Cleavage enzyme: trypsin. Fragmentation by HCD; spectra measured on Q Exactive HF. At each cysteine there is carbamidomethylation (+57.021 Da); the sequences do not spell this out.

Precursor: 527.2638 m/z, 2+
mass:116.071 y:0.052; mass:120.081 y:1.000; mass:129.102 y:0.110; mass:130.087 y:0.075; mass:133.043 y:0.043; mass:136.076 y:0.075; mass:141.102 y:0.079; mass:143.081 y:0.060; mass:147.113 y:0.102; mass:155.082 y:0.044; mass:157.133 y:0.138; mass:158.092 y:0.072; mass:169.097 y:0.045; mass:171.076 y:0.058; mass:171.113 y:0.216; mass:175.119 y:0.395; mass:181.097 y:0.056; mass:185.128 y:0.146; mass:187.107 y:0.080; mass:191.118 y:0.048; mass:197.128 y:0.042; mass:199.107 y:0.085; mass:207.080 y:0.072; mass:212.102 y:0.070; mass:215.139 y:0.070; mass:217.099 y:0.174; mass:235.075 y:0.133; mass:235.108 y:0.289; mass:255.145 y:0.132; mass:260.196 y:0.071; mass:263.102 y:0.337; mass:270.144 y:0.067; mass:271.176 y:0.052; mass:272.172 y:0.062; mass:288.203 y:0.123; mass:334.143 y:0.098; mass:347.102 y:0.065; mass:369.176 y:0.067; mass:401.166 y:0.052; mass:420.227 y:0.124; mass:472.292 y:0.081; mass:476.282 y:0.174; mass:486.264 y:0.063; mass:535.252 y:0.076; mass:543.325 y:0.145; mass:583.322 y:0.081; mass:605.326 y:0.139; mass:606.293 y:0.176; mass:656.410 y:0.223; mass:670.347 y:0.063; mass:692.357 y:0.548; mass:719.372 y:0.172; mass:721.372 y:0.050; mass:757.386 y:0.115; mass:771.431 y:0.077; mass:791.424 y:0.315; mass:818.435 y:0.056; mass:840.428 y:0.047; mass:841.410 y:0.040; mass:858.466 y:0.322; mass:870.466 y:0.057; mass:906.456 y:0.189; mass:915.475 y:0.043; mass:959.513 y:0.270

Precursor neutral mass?
The neutral mass is 1052.513 Da, from (m/z − 1.00728) × 2.

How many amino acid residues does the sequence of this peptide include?
The peptide has 9 residues.

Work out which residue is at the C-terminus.
R, arginine.

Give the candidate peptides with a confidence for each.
{"FDVSESTIR": "very high"}

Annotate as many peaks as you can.
| m/z | ion |
|---|---|
| 120.081 | imm(F) |
| 158.092 | y1-NH3 |
| 169.097 | int. VS-H2O |
| 175.119 | y1 |
| 187.107 | int. VS |
| 197.128 | int. TI-H2O |
| 215.139 | int. TI |
| 235.108 | a2 |
| 263.102 | b2 |
| 271.176 | y2-NH3 |
| 288.203 | y2 |
| 476.282 | y4 |
| 605.326 | y5 |
| 692.357 | y6 |
| 791.424 | y7 |
| 906.456 | y8 |

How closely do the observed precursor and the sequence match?
The m/z should be 527.2642 in theory, so the error is -0.8 ppm.

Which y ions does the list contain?
y1, y2, y4, y5, y6, y7 and y8.